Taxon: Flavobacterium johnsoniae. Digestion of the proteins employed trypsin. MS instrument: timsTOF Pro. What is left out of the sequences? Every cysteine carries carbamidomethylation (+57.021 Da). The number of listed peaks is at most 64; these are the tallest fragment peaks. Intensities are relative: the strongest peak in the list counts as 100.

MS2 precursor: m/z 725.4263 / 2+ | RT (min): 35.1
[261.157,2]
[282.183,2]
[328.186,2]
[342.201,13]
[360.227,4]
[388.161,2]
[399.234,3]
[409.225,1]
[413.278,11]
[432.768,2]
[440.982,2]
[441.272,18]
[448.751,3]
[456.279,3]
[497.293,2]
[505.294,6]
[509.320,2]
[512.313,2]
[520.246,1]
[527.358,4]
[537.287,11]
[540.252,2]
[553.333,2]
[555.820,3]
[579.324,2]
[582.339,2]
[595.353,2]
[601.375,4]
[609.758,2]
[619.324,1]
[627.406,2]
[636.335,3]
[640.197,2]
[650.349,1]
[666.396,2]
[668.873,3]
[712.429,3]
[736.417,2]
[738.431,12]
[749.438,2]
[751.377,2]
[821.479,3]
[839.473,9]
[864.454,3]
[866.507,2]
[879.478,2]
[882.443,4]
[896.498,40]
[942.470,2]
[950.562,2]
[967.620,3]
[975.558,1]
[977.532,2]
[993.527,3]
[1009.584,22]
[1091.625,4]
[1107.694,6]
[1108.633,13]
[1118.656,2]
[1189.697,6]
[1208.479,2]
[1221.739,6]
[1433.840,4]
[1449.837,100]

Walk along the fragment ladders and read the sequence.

The uncharged mass of the precursor at m/z 725.4263 (2+) is 1448.838 Da.

y ladder (C-terminus first), start = water + proton (19.018):
y2 261.157: +242.139 = a mass that would fit E + L/I, or K + N
y3 360.227: +99.070 = V
y5 601.375: +241.148 = a mass that would fit L/I + Q
y6 738.431: +137.056 = H
y7 839.473: +101.042 = T
y8 896.498: +57.025 = G
y9 1009.584: +113.086 = L/I
y10 1108.633: +99.049 = V
From the last y ion to the intact peptide (MH+): 341.21 = a stretch that the mass alone does not identify

Beginning at a proton (1.007), read the b ions from the N-terminus:
b 342.201: +341.194 = a stretch that the mass alone does not identify
b 441.272: +99.071 = V
b 712.429: +271.157 = a stretch that the mass alone does not identify
b 977.532: +265.103 = a mass that would fit H + Q
b 1189.697: +212.165 = a mass that would fit L/I + V
Going from the last b ion to the whole peptide (MH+ minus water): 242.14 = a mass that would fit E + L/I, or K + N

From b 977.532, y 601.375 and the neutral mass: 128.05 = Q
From b 977.532, y 360.227 and the neutral mass: 113.09 = L/I

Result: {341.194}VLGTHQLV{242.139}, incomplete where a mass is shown. L = Leu or Ile.

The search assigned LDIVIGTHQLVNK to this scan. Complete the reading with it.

341.194 Da is LDI, whose residues add up to 341.195.
242.139 Da is NK, whose residues add up to 242.138.
Whole peptide: calculated 1448.835 Da, measured 1448.838.

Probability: 0.99
Fragment matches: 261.157 -> y2+; 328.186 -> internal DIV; 342.201 -> b3+; 360.227 -> y3+; 413.278 -> a4+; 441.272 -> b4+; 448.751 -> y8++; 456.279 -> y4-NH3+; 505.294 -> y9++; 595.353 -> b11++; 601.375 -> y5+; 668.873 -> y12++; 712.429 -> b7+; 738.431 -> y6+; 821.479 -> y7-H2O+; 839.473 -> y7+; 879.478 -> y8-NH3+; 896.498 -> y8+; 977.532 -> b9+; 1009.584 -> y9+; 1091.625 -> y10-NH3+; 1108.633 -> y10+; 1189.697 -> b11+; 1221.739 -> y11+